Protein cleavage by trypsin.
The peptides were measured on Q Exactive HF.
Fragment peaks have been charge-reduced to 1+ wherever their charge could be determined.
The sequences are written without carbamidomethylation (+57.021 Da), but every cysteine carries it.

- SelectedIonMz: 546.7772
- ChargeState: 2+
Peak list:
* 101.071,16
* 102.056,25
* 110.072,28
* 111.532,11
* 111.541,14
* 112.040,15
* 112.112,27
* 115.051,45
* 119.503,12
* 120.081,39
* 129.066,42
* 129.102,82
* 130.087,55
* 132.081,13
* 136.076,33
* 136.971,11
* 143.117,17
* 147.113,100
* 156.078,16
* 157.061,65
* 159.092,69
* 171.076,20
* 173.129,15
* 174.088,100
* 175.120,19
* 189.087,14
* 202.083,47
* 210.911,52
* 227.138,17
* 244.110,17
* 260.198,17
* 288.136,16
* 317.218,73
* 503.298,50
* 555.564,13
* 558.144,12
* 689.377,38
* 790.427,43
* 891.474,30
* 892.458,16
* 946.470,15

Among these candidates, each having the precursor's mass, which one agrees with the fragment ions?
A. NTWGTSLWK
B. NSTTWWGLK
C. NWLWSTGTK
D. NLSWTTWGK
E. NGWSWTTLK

The answer is B, NSTTWWGLK.

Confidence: 0.99
Peak identities:
129.102  y1-H2O
130.087  y1-NH3
147.113  y1
159.092  imm W
171.076  int. ST-H2O
174.088  a2
189.087  int. ST
202.083  b2
244.110  int. WG
260.198  y2
288.136  int. TW
317.218  y3
503.298  y4
689.377  y5
790.427  y6
891.474  y7